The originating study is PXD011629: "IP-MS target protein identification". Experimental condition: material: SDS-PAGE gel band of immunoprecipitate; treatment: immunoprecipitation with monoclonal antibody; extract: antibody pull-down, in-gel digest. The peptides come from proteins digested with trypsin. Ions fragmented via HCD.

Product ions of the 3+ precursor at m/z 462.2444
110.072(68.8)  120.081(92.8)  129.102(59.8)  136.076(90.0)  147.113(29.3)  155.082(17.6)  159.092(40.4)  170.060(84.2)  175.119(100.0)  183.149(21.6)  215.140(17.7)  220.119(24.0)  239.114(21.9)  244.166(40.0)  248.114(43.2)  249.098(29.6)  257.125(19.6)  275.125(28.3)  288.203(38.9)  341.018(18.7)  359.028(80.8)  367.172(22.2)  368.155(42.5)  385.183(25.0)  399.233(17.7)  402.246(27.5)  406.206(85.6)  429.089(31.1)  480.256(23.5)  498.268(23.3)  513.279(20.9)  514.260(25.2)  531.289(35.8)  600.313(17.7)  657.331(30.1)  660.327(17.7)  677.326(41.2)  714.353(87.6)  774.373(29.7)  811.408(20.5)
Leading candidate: QQQLLNEENLR [secure]
Mods: none | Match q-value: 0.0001 | Order not shown by the fragments: none
Fragment assignments:
y1	175.12
y2	288.20
y3	402.25
y4	531.29
y5	660.33
y6	774.37
b2	257.13
b3	385.18
b4	498.27
y4-H2O	513.28
y4-NH3	514.26
b2-H2O	239.11
b3-H2O	367.17
b3-NH3	368.16
b4-H2O	480.26